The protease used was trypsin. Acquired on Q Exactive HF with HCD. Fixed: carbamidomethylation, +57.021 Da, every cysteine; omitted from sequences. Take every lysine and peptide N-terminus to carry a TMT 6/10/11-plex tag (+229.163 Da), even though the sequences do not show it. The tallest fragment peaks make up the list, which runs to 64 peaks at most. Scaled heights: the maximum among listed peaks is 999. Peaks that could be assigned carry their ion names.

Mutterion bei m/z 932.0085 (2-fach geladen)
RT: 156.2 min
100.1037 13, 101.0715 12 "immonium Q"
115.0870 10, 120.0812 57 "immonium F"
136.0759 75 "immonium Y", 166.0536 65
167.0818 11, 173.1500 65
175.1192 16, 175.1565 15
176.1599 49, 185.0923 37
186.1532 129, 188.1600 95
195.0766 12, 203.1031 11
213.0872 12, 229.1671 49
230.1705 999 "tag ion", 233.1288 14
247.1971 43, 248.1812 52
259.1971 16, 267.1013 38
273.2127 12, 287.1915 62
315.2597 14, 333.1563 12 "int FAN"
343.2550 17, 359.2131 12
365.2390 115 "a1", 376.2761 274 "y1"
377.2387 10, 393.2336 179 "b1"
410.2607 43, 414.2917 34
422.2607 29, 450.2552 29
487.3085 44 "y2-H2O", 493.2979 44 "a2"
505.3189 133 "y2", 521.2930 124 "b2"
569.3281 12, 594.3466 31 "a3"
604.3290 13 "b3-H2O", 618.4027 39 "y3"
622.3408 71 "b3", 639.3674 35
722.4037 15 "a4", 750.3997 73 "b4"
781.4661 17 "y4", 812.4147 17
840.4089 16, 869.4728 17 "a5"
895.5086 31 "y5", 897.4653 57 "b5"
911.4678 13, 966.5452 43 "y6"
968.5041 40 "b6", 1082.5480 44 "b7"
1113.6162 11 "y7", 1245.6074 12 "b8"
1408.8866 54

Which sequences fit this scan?
YQTQFANYIEK - confident, 99%